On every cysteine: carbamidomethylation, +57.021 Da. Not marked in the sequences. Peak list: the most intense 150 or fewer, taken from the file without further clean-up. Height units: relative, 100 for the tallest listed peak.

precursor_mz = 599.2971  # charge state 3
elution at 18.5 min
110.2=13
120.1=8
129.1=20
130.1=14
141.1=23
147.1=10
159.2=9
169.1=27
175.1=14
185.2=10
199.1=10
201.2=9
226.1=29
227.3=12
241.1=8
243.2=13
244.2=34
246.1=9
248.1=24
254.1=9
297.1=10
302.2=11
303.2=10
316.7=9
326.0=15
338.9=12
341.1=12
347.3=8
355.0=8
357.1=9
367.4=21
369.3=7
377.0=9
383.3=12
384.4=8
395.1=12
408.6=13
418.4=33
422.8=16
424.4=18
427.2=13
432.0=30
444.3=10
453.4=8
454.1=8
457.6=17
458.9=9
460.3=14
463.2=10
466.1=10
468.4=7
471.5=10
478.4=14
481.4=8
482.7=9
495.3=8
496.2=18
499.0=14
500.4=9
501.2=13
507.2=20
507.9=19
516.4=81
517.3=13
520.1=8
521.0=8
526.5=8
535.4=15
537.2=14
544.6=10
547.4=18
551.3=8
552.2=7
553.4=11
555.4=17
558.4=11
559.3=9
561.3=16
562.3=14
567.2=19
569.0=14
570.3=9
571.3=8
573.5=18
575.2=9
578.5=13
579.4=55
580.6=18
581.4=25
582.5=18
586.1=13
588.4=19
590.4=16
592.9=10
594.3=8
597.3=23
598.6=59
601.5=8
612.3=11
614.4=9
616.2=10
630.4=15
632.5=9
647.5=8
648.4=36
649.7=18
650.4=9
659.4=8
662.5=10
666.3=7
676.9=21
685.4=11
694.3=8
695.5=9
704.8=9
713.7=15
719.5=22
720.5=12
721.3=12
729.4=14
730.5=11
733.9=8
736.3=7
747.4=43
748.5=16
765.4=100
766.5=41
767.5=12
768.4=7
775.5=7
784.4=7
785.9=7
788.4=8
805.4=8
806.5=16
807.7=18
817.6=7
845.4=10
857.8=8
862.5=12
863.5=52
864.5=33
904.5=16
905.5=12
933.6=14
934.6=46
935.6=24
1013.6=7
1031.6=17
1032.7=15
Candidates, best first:
1. EAGHTTPAPAGSATQ[+0.9840]AVTK	0.98
Modified residues: deamidation on Q15; Chemical formula: C75H122N22O29; Calculated mass: 1794.8748 Da; Error: -3.0 ppm; Explained intensity: 31%; Bonds covered: 12 of 18; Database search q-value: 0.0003; Protein: Transmembrane protein (TGME49_311230, A0A125YPQ0); Location: 3738-3756; Protein's organism: Toxoplasma gondii; Order taken from the database: E1-A2, G3-P7, V17-T18
Annotated peaks: 147.1 [y1] | 347.3 [y3] | 418.4 [y4] | 547.4 [y5] | 648.4 [y6] | 719.5 [y7] | 806.5 [y8] | 863.5 [y9] | 934.6 [y10] | 1031.6 [y11] | 516.4 [y11++] | 201.2 [b2] | 694.3 [b7] | 765.4 [b8] | 862.5 [b9] | 933.6 [b10] | 129.1 [y1-H2O] | 630.4 [y6-H2O] | 1013.6 [y11-H2O] | 747.4 [b8-H2O] | 496.2 [b5 or b11++] | 110.2 [imm H] | 720.5 [y7 iso1] | 748.5 [b8-H2O iso1] | 766.5 [b8 iso1] | 864.5 [y9 iso1] | 935.6 [y10 iso1]

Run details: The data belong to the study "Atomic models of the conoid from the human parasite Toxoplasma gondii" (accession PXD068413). Origin (species): Toxoplasma gondii. Digested with trypsin. MS/MS acquired on Orbitrap Eclipse. The fragment scans are low resolution (about ±0.5 m/z).